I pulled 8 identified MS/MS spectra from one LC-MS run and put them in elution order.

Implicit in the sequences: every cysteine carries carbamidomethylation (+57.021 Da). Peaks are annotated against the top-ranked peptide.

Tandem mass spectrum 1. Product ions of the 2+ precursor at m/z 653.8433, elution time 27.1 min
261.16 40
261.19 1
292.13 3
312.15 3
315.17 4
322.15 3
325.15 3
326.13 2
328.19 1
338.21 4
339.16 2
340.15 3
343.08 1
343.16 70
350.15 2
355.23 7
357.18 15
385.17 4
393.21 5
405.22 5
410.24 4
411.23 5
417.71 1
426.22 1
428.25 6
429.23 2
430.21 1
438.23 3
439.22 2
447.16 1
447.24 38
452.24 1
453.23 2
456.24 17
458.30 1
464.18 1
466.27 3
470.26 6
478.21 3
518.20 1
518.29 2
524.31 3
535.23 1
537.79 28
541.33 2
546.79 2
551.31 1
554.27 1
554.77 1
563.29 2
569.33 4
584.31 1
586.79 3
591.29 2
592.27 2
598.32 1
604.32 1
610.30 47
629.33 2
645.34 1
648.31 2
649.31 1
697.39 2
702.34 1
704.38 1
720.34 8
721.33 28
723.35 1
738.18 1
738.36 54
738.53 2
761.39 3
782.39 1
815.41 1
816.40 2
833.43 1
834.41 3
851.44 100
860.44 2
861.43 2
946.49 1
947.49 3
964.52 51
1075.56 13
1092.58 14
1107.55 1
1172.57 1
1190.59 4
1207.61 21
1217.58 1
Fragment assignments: {"261.16": "y3+ +GGK", "447.24": "y4+ +W", "610.30": "y5+ +Y", "738.36": "y6+ +Q", "851.44": "y7+ +L", "426.22": "y7++", "964.52": "y8+ +L", "1092.58": "y9+ +Q", "546.79": "y9++", "1207.61": "y10+ +D", "343.16": "b3+ +VDQ", "456.24": "b4+ +L", "569.33": "b5+ +L", "697.39": "b6+ +Q", "860.44": "b7+ +Y", "430.21": "y4-NH3+", "721.33": "y6-NH3+", "834.41": "y7-NH3+", "417.71": "y7-NH3++", "947.49": "y8-NH3+", "1075.56": "y9-NH3+", "1190.59": "y10-NH3+", "325.15": "b3-H2O+", "326.13": "b3-NH3+", "438.23": "b4-H2O+", "439.22": "b4-NH3+", "551.31": "b5-H2O+", "315.17": "a3+", "428.25": "a4+", "541.33": "a5+", "645.34": "prec-NH3++", "292.13": "int. QY", "350.15": "int. YW", "355.23": "int. QLL", "357.18": "int. DQL", "405.22": "int. LQY", "470.26": "int. DQLL", "478.21": "int. QYW", "535.23": "int. QYWG", "591.29": "int. LQYW"}
Candidates:
- VDQLLQYWGGK | 0.99
Monoisotopic mass: 1305.6717 Da
Mass error: +0.2 ppm
Intensity explained: 82%
Bond coverage: 8 of 10

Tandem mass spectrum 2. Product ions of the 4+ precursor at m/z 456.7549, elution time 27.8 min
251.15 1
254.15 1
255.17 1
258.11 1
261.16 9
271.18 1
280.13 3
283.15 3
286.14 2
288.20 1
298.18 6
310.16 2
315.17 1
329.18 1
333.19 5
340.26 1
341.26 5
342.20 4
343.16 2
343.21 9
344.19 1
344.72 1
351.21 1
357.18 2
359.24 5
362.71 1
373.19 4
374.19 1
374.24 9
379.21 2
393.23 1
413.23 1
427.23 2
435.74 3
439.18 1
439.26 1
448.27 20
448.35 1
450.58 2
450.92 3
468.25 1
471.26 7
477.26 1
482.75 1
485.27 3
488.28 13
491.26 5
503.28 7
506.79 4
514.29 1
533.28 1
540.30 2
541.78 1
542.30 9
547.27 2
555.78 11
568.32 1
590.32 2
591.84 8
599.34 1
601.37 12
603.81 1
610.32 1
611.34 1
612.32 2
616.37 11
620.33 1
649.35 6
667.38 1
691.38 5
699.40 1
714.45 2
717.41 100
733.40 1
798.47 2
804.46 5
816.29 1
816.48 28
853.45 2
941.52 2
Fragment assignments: {"288.20": "y2+ +LR", "359.24": "y3+ +A", "488.28": "y4+ +E", "601.37": "y5+ +L", "714.45": "y6+ +L", "568.32": "b5+", "667.38": "b6+ +V", "362.71": "b7++ +G", "853.45": "b8+ +E", "427.23": "b8++", "491.26": "b9++ +Q", "555.78": "b10++ +E", "612.32": "b11++ +L", "733.40": "b13++ +LE", "271.18": "y2-NH3+", "471.26": "y4-NH3+", "620.33": "y11-NH3++", "482.75": "b9-NH3++", "547.27": "b10-NH3++", "603.81": "b11-NH3++"}
Candidates:
- RKPADVGEQELLEALR | 0.99
Monoisotopic mass: 1822.9901 Da
Mass error: +0.2 ppm
Intensity explained: 19%
Bond coverage: 10 of 15
Looks chimeric with: ADVAAHITGTVWK, 3+, precursor 456.91. Ions: b3+ 286.14, y2+ 333.19, b4+ 357.18, y6+ 691.38, y7+ 804.46, y8+ 941.52

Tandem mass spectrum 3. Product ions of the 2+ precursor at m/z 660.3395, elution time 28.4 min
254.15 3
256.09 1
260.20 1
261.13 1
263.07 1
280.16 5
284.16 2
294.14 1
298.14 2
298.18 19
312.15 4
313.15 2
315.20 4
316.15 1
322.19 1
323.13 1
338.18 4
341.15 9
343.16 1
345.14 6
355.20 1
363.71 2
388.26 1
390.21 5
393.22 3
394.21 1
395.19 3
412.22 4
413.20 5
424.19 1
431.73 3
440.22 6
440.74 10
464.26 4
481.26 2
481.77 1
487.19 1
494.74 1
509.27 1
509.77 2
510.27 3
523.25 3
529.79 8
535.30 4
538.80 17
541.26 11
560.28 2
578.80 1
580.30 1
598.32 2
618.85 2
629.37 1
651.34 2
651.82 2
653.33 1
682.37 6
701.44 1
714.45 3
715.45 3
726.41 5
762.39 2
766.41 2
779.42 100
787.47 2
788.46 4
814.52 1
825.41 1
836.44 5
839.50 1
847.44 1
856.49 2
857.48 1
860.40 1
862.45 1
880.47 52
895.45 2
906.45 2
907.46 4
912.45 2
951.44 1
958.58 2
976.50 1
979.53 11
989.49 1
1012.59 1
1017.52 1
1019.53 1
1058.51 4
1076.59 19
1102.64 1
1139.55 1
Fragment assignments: {"322.19": "y2+ +FR", "393.22": "y3+ +A", "464.26": "y4+ +A", "535.30": "y5+ +A", "682.37": "y6+ +F", "779.42": "y7+ +P", "390.21": "y7++", "880.47": "y8+ +T", "440.74": "y8++", "979.53": "y9+ +V", "1076.59": "y10+ +P", "538.80": "y10++", "341.15": "b4+", "440.22": "b5+ +V", "541.26": "b6+ +T", "762.39": "y7-NH3+", "862.45": "y8-H2O+", "431.73": "y8-H2O++", "481.26": "y9-H2O++", "529.79": "y10-H2O++", "323.13": "b4-H2O+", "523.25": "b6-H2O+", "313.15": "a4+", "412.22": "a5+", "651.34": "prec-H2O++", "651.82": "prec-NH3++", "280.16": "int. PVT-H2O", "298.18": "int. PVT", "312.15": "int. DPV", "413.20": "int. DPVT"}
Candidates:
- GADPVTPFAAAFR | 0.99
Monoisotopic mass: 1318.6670 Da
Mass error: -1.9 ppm
Intensity explained: 73%
Bond coverage: 9 of 12

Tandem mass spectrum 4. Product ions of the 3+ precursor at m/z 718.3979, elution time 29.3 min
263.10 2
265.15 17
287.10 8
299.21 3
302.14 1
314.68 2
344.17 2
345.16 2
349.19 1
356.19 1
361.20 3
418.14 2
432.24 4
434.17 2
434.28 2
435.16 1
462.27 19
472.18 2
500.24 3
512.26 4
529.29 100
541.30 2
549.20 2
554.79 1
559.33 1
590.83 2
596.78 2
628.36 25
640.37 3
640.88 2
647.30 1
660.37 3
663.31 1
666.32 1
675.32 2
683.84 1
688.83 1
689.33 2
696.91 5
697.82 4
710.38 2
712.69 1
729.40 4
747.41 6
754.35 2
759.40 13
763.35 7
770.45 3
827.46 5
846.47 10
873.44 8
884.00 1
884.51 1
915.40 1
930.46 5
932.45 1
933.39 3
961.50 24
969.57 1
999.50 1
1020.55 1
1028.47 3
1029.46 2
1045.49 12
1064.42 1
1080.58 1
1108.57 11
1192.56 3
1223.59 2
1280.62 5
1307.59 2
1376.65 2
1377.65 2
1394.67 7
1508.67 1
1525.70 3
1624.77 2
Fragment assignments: {"541.30": "y11++", "590.83": "y12++ +V", "640.37": "y13++ +V", "696.91": "y14++ +L", "770.45": "y15++ +F", "827.46": "y16++ +N", "884.00": "y17++ +L", "1020.55": "y20++ +DGT"}
Candidates:
- LDGTLNFLVVTPQGRPAAGAR | 0.90
Monoisotopic mass: 2152.1753 Da
Mass error: -1.6 ppm
Intensity explained: 5%
Bond coverage: 8 of 20
Source protein: Carboxypeptidase regulatory-like domain-containing protein (HNV28_22700, A0A7Y4IKZ4)
Looks chimeric with: KGIYPTSVDFNGNMVPAWR, 3+, precursor 718.03. Ions: b3+ 299.21, y2+ 361.20, y3+ 432.24, b4+ 462.27, y4+ 529.29, b5+ 559.33, y5+ 628.36, b6+ 660.37, b7+ 747.41, y6+ 759.40, b8+ 846.47, y7+ 873.44, y8+ 930.46, b9+ 961.50, b10+ 1108.57

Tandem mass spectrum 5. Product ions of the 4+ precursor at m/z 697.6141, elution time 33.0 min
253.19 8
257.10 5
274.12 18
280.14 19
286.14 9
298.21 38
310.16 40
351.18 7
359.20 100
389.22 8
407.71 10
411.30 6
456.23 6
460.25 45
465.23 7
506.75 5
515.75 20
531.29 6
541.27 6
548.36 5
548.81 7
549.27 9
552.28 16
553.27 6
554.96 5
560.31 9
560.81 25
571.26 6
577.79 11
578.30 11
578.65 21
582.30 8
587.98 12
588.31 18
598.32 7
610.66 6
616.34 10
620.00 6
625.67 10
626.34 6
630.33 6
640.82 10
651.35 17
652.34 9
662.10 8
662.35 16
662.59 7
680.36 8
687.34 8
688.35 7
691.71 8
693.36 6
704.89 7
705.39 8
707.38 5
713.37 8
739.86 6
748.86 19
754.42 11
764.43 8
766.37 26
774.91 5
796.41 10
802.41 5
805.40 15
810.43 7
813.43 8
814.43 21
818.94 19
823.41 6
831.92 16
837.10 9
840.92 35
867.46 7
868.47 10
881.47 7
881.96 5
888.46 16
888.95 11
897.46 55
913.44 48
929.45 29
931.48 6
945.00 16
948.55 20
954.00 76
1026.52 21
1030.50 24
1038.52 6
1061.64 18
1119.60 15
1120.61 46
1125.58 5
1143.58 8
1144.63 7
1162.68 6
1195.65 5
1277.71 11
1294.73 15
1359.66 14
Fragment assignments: {"389.22": "y4+", "552.28": "y5+ +Y", "651.35": "y6+ +V", "766.37": "y7+ +D", "913.44": "y8+ +F", "1026.52": "y9+ +L", "1125.58": "y10+ +V", "662.10": "y24++++", "280.14": "b3+ +AAH", "351.18": "b4+ +A", "693.36": "b8+", "541.27": "b11++ +HHN", "774.91": "b15++", "831.92": "b16++ +N", "554.96": "b16+++", "881.47": "b17++ +V", "587.98": "b17+++", "625.67": "b18+++ +L", "823.41": "b16-NH3++", "588.31": "b17+++ 13C", "662.35": "y24++++ 13C"}
Candidates:
- AAHAAGLTHHNIKPENVLFDVYGNAK | 0.90
Monoisotopic mass: 2786.4252 Da
Mass error: +0.7 ppm
Intensity explained: 19%
Bond coverage: 13 of 25
Source protein: Serine/threonine protein kinase (HNV28_37270, A0A7Y4MVN8)

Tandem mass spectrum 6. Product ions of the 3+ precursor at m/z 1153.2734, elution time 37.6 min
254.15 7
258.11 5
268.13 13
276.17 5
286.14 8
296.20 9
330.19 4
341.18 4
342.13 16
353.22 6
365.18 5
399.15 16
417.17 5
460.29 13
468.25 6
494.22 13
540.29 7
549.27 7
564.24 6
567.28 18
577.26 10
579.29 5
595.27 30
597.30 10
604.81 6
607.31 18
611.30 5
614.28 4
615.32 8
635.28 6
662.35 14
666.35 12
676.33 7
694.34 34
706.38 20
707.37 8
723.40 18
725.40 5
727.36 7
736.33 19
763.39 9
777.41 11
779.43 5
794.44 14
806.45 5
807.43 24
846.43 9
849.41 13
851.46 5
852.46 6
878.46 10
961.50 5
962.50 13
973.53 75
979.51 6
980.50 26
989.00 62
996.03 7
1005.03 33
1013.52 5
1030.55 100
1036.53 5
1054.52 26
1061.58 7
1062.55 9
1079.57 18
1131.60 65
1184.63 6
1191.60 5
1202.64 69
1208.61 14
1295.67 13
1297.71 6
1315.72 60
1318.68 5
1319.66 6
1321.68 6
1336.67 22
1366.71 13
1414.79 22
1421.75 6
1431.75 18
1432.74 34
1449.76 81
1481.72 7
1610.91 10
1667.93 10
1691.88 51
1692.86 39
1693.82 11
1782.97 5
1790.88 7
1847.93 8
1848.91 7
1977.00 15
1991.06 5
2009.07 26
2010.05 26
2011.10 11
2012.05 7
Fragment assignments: {"276.17": "y2+ +TR", "460.29": "y4+ +AL", "662.35": "y6+ +SD", "763.39": "y7+ +T", "973.53": "y9+ +PL", "1030.55": "y10+ +G", "1131.60": "y11+ +T", "1202.64": "y12+ +A", "1315.72": "y13+ +I", "1414.79": "y14+ +V", "1610.91": "y16+ +PV", "1667.93": "y17+ +G", "1782.97": "y18+ +D", "2009.07": "y20+ +PE", "1005.03": "y20++", "1061.58": "y21++ +L", "723.40": "b7+", "794.44": "b8+ +A", "851.46": "b9+ +G", "980.50": "b10+ +E", "1079.57": "b11+ +V", "1208.61": "b12+ +E", "1336.67": "b13+ +Q", "1449.76": "b14+ +L", "1790.88": "b17+ +PED", "1013.52": "y10-NH3+", "1184.63": "y12-H2O+", "1297.71": "y13-H2O+", "1991.06": "y20-H2O+", "996.03": "y20-H2O++", "1295.67": "y25-NH3++", "365.18": "b4-NH3+", "494.22": "b5-NH3+", "607.31": "b6-NH3+", "706.38": "b7-NH3+", "777.41": "b8-NH3+", "962.50": "b10-H2O+", "1062.55": "b11-NH3+", "1191.60": "b12-NH3+", "1319.66": "b13-NH3+", "1431.75": "b14-H2O+", "1432.74": "b14-NH3+", "254.15": "int. PGV", "258.11": "int. EQ", "268.13": "int. GVE-H2O", "286.14": "int. GVE", "296.20": "int. PVV", "342.13": "int. PED", "353.22": "int. GPVV", "399.15": "int. PEDG", "468.25": "int. EQLP"}
Candidates:
- QPGVELVAGEVEQLPEDGPVVIATGPLTSDALTR | 0.99
Monoisotopic mass: 3456.7988 Da
Mass error: -0.1 ppm
Intensity explained: 62%
Bond coverage: 21 of 33
Source protein: Methylenetetrahydrofolate--tRNA-(uracil-5-)-methyltransferase TrmFO (trmFO, Q9S449)
Looks chimeric with: VVMPSTPLDAYGLLITACQEK, 2+, precursor 1153.59. Ions: b3+ 330.19, y4+ 564.24, b6+ 615.32, y5+ 635.28, y6+ 736.33, y7+ 849.41, y12+ 1366.71, y13+ 1481.72, y18+ 1977.00

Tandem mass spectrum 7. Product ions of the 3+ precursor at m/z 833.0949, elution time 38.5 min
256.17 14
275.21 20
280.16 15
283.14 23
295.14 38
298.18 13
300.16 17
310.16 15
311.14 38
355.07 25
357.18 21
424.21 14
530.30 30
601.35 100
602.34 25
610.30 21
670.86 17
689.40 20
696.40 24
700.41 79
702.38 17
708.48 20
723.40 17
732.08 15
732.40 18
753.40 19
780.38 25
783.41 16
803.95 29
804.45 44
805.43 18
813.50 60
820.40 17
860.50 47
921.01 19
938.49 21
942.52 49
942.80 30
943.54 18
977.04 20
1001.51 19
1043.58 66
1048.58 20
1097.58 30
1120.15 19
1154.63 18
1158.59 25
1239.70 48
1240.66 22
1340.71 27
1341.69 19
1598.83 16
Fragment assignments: {"530.30": "y4+", "601.35": "y5+ +A", "700.41": "y6+ +V", "813.50": "y7+ +L", "942.52": "y8+ +E", "1043.58": "y9+ +T", "1239.70": "y11+ +PV", "311.14": "b2+ +YF", "610.30": "b5+ +VEA", "1158.59": "y21-H2O++", "283.14": "a2+", "280.16": "int. PVT-H2O", "298.18": "int. PVT"}
Candidates:
- YFVEAFTQGQSPVTELVANIQR | 0.90
Monoisotopic mass: 2496.2649 Da
Mass error: -0.8 ppm
Intensity explained: 40%
Bond coverage: 9 of 21
Source protein: isochorismatase (HNV28_00775, A0A7Y4ID15)

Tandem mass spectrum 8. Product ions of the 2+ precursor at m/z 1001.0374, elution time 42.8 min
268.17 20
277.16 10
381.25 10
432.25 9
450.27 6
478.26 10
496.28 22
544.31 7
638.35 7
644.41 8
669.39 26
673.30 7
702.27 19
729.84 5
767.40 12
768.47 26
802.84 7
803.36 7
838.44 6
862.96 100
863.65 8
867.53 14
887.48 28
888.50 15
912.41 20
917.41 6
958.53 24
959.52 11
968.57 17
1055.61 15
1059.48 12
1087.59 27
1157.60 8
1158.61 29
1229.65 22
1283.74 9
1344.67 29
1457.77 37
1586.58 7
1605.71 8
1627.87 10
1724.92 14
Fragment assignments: {"432.25": "y4+", "644.41": "y6+ +LV", "887.48": "y9+ +GAD", "958.53": "y10+ +A", "1087.59": "y11+ +E", "1158.61": "y12+ +A", "1229.65": "y13+ +A", "1344.67": "y14+ +D", "1457.77": "y15+ +L", "1627.87": "y17+ +GI", "1724.92": "y18+ +P", "862.96": "y18++", "277.16": "b2+ +YL", "544.31": "b5+ +PGI", "268.17": "int. LPG", "381.25": "int. LPGI", "496.28": "int. PGILD"}
Candidates:
- YLPGILDAAEAGADLVLGSR | 0.99
Monoisotopic mass: 2000.0579 Da
Mass error: +1.2 ppm
Intensity explained: 59%
Bond coverage: 11 of 19
Looks chimeric with: RDDAEDPIFSDTLELDLSTVVPSLAGPK, 3+, precursor 1000.84. Ions: y7+ 669.39, b6+ 702.27, y9+ 867.53, b8+ 912.41, y10+ 968.57, y11+ 1055.61, b9+ 1059.48

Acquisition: Species sampled: Myxococcus xanthus. Experimental condition: material: cells; treatment: biotin 100 µM and cephalexin 35 µg/ml; time: 4 h; medium: 1% CTT liquid medium; extract: streptavidin enrichment of biotinylated proteins, on-bead tryptic digest. For digestion, trypsin was used. Fragment spectra were generated by HCD and measured on Orbitrap Exploris 480.